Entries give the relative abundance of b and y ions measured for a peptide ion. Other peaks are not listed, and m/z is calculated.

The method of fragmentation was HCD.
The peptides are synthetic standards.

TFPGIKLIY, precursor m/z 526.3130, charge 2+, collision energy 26
(182.08 700) = y1;
(249.12 1801) = b2;
(402.25 10000) = y7 2+;
(475.79 200) = y8 2+;
(536.34 100) = y4;
(706.45 300) = y6;
(757.46 100) = b7;
(803.50 4900) = y7;
(870.54 300) = b8

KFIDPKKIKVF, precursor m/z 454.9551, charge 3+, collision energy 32
(166.09 2300) = y1;
(265.15 800) = y2;
(276.17 400) = b2;
(317.72 200) = y5 2+;
(381.77 900) = y6 2+;
(389.25 400) = b3;
(393.25 1100) = y3;
(430.29 10000) = y7 2+;
(487.81 200) = y8 2+;
(504.28 5298) = b4;
(506.33 600) = y4;
(544.35 300) = y9 2+;
(617.88 600) = y10 2+;
(634.43 3401) = y5;
(762.52 1500) = y6;
(859.58 400) = y7

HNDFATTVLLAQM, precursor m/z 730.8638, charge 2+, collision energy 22
(150.06 400) = y1;
(278.12 5801) = y2;
(349.15 2900) = y3;
(443.71 2100) = b8 2+;
(462.24 1300) = y4;
(500.25 8101) = b9 2+;
(556.79 10000) = b10 2+;
(575.32 1700) = y5;
(585.24 500) = b5;
(592.31 6699) = b11 2+;
(656.34 1000) = b12 2+;
(686.29 500) = b6;
(787.34 500) = b7;
(886.41 3401) = b8;
(999.49 5601) = b9;
(1112.57 5000) = b10;
(1183.61 6001) = b11

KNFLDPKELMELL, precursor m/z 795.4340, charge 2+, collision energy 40
(132.10 1910) = y1;
(243.15 2246) = b2;
(245.19 2809) = y2;
(390.21 1798) = b3;
(486.76 449) = b8 2+;
(503.30 1685) = b4;
(543.30 337) = b9 2+;
(608.82 112) = b10 2+;
(618.32 10000) = b5;
(673.34 225) = b11 2+;
(715.38 674) = b6;
(875.49 112) = y7;
(972.54 1348) = y8;
(1085.60 562) = b9;
(1216.64 225) = b10;
(1345.68 225) = b11